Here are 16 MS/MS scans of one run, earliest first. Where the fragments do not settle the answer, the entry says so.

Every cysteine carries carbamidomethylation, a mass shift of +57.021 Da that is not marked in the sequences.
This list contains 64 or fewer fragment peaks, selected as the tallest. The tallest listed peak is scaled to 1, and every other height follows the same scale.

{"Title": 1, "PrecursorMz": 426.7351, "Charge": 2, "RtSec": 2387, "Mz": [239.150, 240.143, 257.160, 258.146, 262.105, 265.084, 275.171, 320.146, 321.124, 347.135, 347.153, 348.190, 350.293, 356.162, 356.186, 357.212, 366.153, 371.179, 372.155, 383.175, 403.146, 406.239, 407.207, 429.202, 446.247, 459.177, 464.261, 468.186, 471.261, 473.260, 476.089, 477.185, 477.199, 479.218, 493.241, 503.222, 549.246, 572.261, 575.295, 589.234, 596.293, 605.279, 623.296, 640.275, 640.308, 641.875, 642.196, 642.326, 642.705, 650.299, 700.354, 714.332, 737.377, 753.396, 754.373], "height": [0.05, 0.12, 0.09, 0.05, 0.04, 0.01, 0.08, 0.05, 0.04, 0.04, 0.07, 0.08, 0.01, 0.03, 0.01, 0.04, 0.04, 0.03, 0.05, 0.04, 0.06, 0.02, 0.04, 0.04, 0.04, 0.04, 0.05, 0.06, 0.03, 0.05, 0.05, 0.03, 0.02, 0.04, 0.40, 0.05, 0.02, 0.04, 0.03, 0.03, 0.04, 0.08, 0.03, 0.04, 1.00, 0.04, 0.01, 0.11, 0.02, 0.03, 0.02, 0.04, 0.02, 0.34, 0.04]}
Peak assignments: 275.17 (y2 +QK), 493.24 (y4 +SM), 640.31 (y5 +F), 753.40 (y6 +I), 257.16 (y2-H2O), 258.15 (y2-NH3), 623.30 (y5-NH3), 348.19 (int IFS)
Putative peptide: VIFSMQK
Confidence: 99%
PTMs: none; Theoretical neutral mass: 851.4575 Da; Explained intensity: 52%

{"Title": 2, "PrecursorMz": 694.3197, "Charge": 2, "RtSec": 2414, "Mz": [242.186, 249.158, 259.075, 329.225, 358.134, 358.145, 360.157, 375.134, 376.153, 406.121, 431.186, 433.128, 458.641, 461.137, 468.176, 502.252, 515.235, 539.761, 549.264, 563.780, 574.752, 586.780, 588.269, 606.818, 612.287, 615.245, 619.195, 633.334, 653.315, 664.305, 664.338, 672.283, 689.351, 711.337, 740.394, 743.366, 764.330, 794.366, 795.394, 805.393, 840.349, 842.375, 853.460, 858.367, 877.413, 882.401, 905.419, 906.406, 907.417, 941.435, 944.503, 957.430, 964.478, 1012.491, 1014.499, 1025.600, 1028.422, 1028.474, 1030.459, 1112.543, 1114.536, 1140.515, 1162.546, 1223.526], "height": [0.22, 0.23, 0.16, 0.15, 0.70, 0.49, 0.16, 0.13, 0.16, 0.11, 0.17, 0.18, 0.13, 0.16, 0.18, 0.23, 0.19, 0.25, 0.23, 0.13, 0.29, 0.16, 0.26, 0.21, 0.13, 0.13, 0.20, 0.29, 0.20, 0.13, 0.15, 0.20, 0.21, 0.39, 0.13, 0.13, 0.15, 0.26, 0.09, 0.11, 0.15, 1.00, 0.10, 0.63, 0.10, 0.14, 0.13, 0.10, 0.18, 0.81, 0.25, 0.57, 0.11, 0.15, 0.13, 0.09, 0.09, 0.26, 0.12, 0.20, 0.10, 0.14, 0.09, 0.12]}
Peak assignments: 711.34 (y6), 842.38 (y7 +M), 941.44 (y8 +V), 1012.49 (y9 +A), 376.15 (b3 +EM[Oxidation]V), 764.33 (b7), 259.08 (b2-H2O), 358.15 (b3-H2O), 1223.53 (b11-H2O)
Putative peptide: EM[Oxidation]VAVMSNEYAK
Confidence: 85%
Competing matches: something unlisted (15%)
PTMs: oxidation on M2; Theoretical neutral mass: 1386.6159 Da; Explained intensity: 25%

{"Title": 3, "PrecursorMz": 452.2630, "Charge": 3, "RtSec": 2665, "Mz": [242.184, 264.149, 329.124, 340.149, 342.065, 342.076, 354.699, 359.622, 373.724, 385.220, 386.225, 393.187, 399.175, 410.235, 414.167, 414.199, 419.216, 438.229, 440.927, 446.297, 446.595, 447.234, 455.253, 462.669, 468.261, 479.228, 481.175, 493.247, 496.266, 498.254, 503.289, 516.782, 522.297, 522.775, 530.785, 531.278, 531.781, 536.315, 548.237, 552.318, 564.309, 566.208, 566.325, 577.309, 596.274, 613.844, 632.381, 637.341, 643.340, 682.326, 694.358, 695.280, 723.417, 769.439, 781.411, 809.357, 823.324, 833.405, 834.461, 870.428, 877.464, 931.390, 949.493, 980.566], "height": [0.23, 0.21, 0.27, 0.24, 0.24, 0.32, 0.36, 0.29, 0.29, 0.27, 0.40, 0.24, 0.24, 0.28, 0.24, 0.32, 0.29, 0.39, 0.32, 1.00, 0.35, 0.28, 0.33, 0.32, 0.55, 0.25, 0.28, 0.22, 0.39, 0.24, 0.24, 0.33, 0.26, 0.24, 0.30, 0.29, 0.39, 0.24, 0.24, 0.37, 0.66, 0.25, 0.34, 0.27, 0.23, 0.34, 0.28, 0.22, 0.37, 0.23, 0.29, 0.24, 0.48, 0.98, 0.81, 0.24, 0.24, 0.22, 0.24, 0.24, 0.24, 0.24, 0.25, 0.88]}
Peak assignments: 446.30 (y4), 632.38 (y5 +W), 769.44 (y6 +H), 385.22 (y6++), 564.31 (y10++), 613.84 (y11++ +V), 723.42 (b7), 455.25 (b8++ +W), 496.27 (b9-NH3++), 446.60 (parent-NH3+++)
Putative peptide: KVSGTLHWVSIK
Confidence: 90%
PTMs: none; Theoretical neutral mass: 1353.7769 Da; Explained intensity: 24%

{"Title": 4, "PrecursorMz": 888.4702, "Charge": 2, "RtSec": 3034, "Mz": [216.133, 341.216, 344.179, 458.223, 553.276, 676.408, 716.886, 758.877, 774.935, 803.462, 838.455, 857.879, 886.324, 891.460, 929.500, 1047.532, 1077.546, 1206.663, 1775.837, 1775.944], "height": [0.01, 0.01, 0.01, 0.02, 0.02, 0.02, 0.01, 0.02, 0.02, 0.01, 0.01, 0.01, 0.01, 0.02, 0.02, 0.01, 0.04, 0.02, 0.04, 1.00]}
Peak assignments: 1077.55 (y10), 716.89 (y13++ +NLK), 344.18 (b3 +TEL), 458.22 (b4 +N), 929.50 (b8), 216.13 (y2-H2O), 1775.94 (parent)
Putative peptide: TELNLKTEDGSLQLSK
Confidence: 90%
PTMs: none; Theoretical neutral mass: 1774.9313 Da; Explained intensity: 84%

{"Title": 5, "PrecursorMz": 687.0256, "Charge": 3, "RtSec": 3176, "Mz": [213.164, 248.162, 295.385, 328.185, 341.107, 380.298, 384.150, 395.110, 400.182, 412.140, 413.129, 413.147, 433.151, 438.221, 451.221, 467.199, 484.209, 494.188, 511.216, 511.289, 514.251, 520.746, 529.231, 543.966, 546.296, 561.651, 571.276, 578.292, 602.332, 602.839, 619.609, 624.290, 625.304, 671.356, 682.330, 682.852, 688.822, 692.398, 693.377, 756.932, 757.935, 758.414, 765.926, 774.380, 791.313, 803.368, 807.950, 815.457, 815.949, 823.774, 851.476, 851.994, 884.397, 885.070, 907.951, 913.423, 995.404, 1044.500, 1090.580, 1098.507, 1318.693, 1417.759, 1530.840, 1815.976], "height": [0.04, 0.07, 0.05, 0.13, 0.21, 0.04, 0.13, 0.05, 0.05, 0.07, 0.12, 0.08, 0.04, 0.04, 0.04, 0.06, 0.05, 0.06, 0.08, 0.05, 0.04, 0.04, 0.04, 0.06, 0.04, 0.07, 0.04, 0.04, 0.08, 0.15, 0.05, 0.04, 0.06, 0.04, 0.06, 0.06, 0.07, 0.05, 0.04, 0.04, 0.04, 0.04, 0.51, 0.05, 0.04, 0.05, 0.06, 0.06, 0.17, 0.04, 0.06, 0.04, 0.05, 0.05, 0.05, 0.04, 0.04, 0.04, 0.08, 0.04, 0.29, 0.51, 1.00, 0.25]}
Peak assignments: 248.16 (y2 +TK), 1090.58 (y10), 602.33 (y11++ +L), 1318.69 (y12 +D), 1417.76 (y13 +V), 1530.84 (y14 +L), 765.93 (y14++), 815.46 (y15++ +V), 1815.98 (y17 +DA), 529.23 (b5), 341.11 (b3-H2O), 413.13 (b4-NH3), 511.22 (b5-H2O), 328.19 (int LVD), 400.18 (int NDAV)
Putative peptide: ENDAVLVDLGNGNHHIITK
Confidence: 90%
PTMs: none; Theoretical neutral mass: 2058.0494 Da; Explained intensity: 57%

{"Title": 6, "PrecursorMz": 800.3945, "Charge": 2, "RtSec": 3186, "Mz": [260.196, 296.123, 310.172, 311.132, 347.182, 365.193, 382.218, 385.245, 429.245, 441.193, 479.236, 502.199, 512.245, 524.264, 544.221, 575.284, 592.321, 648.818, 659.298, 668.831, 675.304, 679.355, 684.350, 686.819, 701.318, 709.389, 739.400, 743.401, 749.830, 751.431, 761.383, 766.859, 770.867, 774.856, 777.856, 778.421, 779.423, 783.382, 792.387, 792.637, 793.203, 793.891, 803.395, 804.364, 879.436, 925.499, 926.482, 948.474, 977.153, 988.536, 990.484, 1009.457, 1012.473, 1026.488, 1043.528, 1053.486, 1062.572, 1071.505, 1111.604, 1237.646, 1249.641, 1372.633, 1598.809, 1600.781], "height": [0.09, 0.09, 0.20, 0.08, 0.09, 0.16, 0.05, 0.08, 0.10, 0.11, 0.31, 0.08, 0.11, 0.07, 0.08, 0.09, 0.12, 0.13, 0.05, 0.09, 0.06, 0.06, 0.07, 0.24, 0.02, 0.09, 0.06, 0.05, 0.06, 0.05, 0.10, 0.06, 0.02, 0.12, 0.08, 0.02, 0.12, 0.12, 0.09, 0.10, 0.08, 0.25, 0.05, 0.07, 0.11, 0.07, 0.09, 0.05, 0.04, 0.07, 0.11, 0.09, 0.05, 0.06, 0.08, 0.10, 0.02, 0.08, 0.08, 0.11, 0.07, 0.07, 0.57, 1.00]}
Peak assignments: 310.17 (y2 +YK), 675.30 (y5 +YSD), 1372.63 (y11), 686.82 (y11++), 365.19 (b3 +LNH), 479.24 (b4 +N), 592.32 (b5 +L), 679.36 (b6 +S), 778.42 (b7 +V), 925.50 (b8 +F), 804.36 (y6-H2O), 347.18 (b3-H2O), 575.28 (b5-NH3), 761.38 (b7-NH3), 1071.51 (b9-NH3)
Putative peptide: LNHNLSVFYSDYK
Confidence: 99%
PTMs: none; Theoretical neutral mass: 1598.7729 Da; Explained intensity: 24%

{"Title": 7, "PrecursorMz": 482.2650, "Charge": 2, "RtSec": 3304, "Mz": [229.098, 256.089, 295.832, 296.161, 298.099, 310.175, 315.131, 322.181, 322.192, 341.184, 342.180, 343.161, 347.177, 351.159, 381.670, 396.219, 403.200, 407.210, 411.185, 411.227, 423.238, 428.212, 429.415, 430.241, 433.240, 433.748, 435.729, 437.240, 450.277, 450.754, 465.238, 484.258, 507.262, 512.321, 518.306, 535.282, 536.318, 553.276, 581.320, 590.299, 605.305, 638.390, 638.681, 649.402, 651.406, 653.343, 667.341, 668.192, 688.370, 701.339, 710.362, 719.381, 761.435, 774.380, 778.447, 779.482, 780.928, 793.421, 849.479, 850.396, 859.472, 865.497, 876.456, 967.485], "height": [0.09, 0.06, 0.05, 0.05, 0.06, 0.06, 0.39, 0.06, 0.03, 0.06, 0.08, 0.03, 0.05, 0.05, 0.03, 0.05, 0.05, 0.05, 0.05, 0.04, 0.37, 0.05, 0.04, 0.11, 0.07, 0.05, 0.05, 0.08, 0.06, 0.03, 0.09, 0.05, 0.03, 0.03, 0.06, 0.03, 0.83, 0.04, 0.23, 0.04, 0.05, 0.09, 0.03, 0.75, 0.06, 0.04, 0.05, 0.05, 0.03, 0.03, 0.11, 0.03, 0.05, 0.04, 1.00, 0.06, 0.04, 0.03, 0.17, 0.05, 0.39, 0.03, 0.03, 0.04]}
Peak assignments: 322.19 (y2 +FR), 423.24 (y3 +T), 536.32 (y4 +L), 649.40 (y5 +L), 778.45 (y6 +E), 849.48 (y7 +A), 315.13 (b3 +NAE), 428.21 (b4 +L), 518.31 (y4-H2O), 298.10 (b3-NH3), 411.19 (b4-NH3)
Putative peptide: NAELLTFR
Confidence: 99%
PTMs: none; Theoretical neutral mass: 962.5185 Da; Explained intensity: 54%

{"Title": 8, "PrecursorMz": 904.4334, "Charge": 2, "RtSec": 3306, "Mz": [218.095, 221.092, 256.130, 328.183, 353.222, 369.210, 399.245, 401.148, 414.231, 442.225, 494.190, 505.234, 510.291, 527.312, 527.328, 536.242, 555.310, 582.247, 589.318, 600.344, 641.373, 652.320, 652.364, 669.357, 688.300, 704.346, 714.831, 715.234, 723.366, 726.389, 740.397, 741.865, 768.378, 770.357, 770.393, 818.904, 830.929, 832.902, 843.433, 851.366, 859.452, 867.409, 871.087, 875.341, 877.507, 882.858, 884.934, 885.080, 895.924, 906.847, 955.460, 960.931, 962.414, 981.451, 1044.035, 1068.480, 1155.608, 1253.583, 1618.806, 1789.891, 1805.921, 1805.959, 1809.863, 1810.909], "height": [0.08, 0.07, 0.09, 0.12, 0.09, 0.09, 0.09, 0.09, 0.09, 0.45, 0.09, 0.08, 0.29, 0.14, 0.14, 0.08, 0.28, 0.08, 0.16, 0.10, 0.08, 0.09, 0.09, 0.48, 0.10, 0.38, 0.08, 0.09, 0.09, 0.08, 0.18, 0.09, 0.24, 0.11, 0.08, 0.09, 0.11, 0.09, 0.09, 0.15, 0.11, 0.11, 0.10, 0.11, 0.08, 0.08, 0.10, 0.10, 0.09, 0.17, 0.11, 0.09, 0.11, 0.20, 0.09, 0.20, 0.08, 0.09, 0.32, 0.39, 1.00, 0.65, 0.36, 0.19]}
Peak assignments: 589.32 (y5), 704.35 (y6 +D), 867.41 (y7 +Y), 981.45 (y8 +N), 1068.48 (y9 +S), 1253.58 (y11 +NA), 328.18 (b3 +VID), 442.23 (b4 +N), 555.31 (b5 +I), 669.36 (b6 +N), 740.40 (b7 +A), 652.32 (b6-NH3), 723.37 (b7-NH3), 414.23 (a4), 895.92 (parent-NH3++)
Putative peptide: VIDNINASNYDDDIVK
Confidence: 99%
PTMs: none; Theoretical neutral mass: 1806.8636 Da; Explained intensity: 29%

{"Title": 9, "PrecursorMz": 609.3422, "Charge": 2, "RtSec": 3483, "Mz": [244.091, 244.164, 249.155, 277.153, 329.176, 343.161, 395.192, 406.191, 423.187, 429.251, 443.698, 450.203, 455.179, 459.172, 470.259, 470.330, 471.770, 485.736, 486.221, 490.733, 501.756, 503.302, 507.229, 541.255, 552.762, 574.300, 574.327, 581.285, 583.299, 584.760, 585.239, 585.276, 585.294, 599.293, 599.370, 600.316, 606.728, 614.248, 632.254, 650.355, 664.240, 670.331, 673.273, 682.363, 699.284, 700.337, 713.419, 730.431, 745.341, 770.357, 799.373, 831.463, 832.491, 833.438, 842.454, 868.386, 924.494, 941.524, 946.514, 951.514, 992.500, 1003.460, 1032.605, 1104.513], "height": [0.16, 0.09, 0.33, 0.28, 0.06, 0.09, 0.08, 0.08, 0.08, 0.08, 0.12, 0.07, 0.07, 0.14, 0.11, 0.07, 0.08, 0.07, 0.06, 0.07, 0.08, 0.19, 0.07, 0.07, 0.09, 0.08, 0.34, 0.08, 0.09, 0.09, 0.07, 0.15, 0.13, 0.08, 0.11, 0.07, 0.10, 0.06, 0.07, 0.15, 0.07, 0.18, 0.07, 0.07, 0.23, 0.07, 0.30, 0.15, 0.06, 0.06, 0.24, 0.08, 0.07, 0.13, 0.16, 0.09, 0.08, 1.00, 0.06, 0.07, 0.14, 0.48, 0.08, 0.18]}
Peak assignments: 244.16 (y2 +PK), 470.33 (y4 +II), 599.37 (y5 +E), 713.42 (y6 +N), 842.45 (y7 +E), 941.52 (y8 +V), 277.15 (b2 +YL), 924.49 (y8-NH3), 249.16 (a2), 343.16 (int VEN), 470.26 (int NEII)
Putative peptide: YLVENEIIPK
Confidence: 99%
PTMs: none; Theoretical neutral mass: 1216.6703 Da; Explained intensity: 31%
Probable second peptide in the scan: HNFGENVSLTGVAGGTIR/3 at m/z 610.31, with 574.33 (y6), 585.24 (b5), 699.28 (b6), 831.46 (y9)

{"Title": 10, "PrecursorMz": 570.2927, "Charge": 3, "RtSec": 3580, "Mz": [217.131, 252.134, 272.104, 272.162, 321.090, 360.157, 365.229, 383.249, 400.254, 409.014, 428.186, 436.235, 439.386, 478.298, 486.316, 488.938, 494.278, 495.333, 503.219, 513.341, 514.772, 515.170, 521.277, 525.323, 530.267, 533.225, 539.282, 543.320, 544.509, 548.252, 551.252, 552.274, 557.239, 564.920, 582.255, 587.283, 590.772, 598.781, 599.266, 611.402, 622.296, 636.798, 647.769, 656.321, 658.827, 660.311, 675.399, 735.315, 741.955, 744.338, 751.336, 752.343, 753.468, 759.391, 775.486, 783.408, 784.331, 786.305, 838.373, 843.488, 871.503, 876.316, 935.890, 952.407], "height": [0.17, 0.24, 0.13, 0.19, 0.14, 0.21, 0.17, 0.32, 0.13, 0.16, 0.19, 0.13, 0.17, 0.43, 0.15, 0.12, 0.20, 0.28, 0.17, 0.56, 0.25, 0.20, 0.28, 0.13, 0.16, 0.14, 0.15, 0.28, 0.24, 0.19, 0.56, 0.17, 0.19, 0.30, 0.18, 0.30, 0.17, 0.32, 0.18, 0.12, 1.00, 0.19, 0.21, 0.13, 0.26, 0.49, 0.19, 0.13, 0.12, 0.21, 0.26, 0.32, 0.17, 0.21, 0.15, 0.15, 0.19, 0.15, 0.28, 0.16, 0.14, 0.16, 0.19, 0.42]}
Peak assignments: 436.24 (y3 +FNR), 551.25 (y4 +D), 622.30 (y5 +A), 751.34 (y6 +E), 838.37 (y7 +S), 952.41 (y8 +N), 598.78 (y10++ +PF), 400.25 (b4), 513.34 (b5 +I), 871.50 (b8 +PFN), 495.33 (b5-H2O)
Putative peptide: GKITIPFNSEADFNR
Confidence: 99%
PTMs: none; Theoretical neutral mass: 1707.8580 Da; Explained intensity: 28%

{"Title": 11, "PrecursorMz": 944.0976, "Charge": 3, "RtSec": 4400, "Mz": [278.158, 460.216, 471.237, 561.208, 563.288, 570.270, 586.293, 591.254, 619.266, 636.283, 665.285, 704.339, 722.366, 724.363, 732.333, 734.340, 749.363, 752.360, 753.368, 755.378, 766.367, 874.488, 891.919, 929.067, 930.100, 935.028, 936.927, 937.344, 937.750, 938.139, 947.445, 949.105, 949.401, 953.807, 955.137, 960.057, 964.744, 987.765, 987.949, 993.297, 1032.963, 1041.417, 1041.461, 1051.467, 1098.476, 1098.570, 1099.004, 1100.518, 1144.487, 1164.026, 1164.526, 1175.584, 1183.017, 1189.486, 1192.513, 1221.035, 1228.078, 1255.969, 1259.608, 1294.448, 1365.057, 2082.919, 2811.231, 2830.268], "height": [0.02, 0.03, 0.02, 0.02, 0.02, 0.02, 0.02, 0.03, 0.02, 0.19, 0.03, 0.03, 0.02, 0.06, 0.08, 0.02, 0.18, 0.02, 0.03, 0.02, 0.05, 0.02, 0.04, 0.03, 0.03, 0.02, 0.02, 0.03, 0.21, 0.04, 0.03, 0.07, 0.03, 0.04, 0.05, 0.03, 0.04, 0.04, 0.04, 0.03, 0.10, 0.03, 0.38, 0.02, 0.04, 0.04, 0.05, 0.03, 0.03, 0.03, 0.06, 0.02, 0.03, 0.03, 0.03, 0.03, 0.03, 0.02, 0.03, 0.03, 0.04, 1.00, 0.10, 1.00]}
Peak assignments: 753.37 (y6), 1041.46 (y19++), 636.28 (b5), 749.36 (b6 +I), 1032.96 (y19-NH3++), 619.27 (b5-NH3), 732.33 (b6-NH3), 2830.27 (parent)
Putative peptide: LYNNMIPDCPGGGTVSWTNPWGEHK
Confidence: 60%
Competing matches: something unlisted (40%)

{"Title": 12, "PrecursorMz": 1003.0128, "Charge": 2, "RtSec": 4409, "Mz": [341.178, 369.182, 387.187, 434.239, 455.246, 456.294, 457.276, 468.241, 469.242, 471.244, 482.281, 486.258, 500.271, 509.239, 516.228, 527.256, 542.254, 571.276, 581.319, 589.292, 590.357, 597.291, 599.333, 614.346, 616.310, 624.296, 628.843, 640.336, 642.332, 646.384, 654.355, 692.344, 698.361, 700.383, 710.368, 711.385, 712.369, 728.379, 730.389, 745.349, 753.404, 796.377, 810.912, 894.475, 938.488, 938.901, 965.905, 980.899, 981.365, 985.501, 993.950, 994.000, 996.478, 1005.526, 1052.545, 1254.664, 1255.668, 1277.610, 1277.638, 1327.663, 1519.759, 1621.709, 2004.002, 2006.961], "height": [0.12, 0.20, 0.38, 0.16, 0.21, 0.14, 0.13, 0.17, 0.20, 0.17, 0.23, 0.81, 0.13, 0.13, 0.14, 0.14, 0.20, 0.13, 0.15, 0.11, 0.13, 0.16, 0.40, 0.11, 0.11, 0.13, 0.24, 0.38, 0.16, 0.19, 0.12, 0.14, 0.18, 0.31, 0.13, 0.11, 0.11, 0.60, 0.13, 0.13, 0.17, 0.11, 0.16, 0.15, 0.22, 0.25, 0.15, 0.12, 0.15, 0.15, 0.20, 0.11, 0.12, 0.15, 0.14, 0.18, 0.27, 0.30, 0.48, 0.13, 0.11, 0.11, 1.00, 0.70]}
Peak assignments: 646.38 (y6), 1277.64 (y11), 1519.76 (y13 +LE), 387.19 (b4), 486.26 (b5 +V), 599.33 (b6 +L), 728.38 (b7 +E), 369.18 (b4-H2O), 468.24 (b5-H2O), 581.32 (b6-H2O), 710.37 (b7-H2O), 700.38 (a7), 994.00 (parent-H2O++), 745.35 (int PENYQL)
Putative peptide: DGTIVLEPENYQLDSLAK
Confidence: 90%
PTMs: none; Theoretical neutral mass: 2004.0052 Da; Explained intensity: 31%

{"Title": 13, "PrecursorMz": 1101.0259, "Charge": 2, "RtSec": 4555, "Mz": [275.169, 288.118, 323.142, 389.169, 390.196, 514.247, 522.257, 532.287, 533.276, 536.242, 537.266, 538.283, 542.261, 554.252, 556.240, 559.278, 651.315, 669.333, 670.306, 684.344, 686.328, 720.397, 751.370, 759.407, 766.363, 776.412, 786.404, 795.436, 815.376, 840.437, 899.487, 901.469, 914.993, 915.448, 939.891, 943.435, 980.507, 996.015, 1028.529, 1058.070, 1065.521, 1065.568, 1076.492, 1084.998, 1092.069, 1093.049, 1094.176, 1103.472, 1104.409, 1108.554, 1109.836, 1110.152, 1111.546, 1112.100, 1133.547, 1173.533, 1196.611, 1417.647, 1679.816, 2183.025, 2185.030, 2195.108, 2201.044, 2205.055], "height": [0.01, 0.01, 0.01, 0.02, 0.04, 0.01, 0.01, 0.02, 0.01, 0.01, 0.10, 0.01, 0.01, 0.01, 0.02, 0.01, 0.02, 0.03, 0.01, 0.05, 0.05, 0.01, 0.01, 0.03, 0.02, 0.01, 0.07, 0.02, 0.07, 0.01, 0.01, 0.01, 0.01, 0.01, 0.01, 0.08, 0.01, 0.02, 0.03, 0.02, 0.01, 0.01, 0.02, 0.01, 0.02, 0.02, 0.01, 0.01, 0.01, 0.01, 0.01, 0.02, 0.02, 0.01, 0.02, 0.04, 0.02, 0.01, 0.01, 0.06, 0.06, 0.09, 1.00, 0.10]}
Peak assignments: 275.17 (y2 +QK), 390.20 (y3 +D), 537.27 (y4 +F), 684.34 (y5 +F), 815.38 (y6 +M), 943.44 (y7 +Q), 1173.53 (y9 +TE), 559.28 (b6), 786.40 (b8 +QV), 899.49 (b9 +L), 1028.53 (b10 +E), 669.33 (b7-H2O), 670.31 (b7-NH3), 1111.55 (b11-H2O), 2201.04 (parent), 288.12 (int SEA), 389.17 (int TSEA)
Putative peptide: ITSEAGQVLETEQMFFDQK
Confidence: 99%
PTMs: none; Theoretical neutral mass: 2200.0358 Da; Explained intensity: 62%

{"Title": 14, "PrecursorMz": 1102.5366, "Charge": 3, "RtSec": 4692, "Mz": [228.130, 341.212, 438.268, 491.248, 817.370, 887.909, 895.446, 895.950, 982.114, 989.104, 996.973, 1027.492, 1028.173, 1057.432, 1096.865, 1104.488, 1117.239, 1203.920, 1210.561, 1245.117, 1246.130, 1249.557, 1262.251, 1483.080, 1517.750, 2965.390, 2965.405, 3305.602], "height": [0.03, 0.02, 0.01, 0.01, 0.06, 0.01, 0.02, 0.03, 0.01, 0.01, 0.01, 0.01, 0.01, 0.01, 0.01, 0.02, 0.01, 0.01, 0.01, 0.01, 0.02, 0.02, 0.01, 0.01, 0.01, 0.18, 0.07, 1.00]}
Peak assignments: 817.37 (y8), 1210.56 (y22++), 2965.39 (y27), 228.13 (b2 +LN), 341.21 (b3 +I), 438.27 (b4 +P), 1517.75 (b14), 1245.12 (b22++), 1096.87 (parent-NH3+++), 3305.60 (parent), 491.25 (int DYVI)
Putative peptide: LNIPVFAMVDTNSDPREVDYVIPANDDASK
Confidence: 60%
Competing matches: something unlisted (40%)

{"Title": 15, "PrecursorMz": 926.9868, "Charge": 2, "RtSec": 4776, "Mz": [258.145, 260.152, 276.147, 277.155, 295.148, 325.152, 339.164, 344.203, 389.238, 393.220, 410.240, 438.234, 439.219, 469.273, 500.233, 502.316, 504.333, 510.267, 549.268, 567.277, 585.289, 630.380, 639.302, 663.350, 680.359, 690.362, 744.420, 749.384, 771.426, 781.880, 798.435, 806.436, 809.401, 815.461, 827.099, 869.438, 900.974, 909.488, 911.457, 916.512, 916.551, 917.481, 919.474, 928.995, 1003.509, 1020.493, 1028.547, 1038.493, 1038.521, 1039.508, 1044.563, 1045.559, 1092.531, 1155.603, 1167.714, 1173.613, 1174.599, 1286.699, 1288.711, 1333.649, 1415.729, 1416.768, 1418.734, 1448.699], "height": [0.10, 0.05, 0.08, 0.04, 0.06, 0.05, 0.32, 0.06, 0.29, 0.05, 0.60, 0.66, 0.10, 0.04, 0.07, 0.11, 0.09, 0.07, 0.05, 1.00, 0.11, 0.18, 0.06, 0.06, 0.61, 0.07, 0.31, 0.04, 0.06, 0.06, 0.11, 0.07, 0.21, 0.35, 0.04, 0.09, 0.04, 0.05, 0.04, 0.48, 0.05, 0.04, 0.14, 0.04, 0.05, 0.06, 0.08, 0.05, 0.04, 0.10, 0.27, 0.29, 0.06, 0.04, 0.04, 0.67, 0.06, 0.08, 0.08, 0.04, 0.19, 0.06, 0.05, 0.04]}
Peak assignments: 389.24 (y3 +IEK), 502.32 (y4 +L), 630.38 (y5 +Q), 744.42 (y6 +N), 815.46 (y7 +A), 916.51 (y8 +T), 1044.56 (y9 +Q), 1173.61 (y10 +E), 1286.70 (y11 +L), 1415.73 (y12 +E), 339.16 (b3 +[Gln->pyro-Glu]-QIN), 438.23 (b4 +V), 567.28 (b5 +E), 680.36 (b6 +L), 809.40 (b7 +E), 1038.52 (b9 +QT), 258.15 (y2-H2O), 798.44 (y7-NH3), 1155.60 (y10-H2O), 749.38 (y13-NH3++), 549.27 (b5-H2O), 1020.49 (b9-H2O), 1092.53 (b10-NH3), 1333.65 (b12-H2O), 410.24 (a4), 469.27 (int NQLI), 500.23 (int ELEQ), 1045.56 (y9 isotope)
Putative peptide: [Gln->pyro-Glu]-QINVELEQTANQLIEK
Confidence: 99%
PTMs: cyclisation to pyroglutamate on the N-terminus; Theoretical neutral mass: 1851.9578 Da; Explained intensity: 77%

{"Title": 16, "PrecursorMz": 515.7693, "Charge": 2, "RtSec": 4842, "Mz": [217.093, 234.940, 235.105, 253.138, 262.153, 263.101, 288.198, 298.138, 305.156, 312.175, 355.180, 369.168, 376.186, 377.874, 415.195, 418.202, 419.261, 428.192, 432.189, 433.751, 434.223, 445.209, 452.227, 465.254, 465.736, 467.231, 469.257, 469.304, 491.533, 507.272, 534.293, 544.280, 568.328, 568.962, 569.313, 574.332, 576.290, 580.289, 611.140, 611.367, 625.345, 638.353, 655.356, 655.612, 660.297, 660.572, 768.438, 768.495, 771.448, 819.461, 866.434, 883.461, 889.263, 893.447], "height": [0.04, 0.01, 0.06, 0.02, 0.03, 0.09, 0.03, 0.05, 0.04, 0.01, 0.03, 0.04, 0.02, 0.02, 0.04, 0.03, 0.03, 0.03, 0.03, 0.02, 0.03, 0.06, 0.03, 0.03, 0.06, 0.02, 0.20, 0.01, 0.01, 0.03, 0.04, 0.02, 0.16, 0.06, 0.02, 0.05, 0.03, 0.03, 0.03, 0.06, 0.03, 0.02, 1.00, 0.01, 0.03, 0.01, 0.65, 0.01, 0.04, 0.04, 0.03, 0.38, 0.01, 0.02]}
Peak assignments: 469.26 (y3 +FFR), 568.33 (y4 +V), 655.36 (y5 +S), 768.44 (y6 +L), 883.46 (y7 +D), 263.10 (b2 +FD), 376.19 (b3 +L), 305.16 (y2-NH3), 452.23 (y3-NH3), 866.43 (y7-NH3), 445.21 (b4-H2O), 544.28 (b5-H2O), 235.11 (a2)
Putative peptide: FDLSVFFR
Confidence: 99%
PTMs: none; Theoretical neutral mass: 1029.5284 Da; Explained intensity: 69%

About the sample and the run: The sample was prepared from Flavobacterium johnsoniae. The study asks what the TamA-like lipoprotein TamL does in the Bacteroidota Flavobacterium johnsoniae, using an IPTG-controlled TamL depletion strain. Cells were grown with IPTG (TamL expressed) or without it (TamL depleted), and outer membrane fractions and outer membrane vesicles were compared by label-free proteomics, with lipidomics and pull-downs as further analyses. Proteins were cut into peptides with trypsin. The mass spectrometer used for acquisition was timsTOF Pro.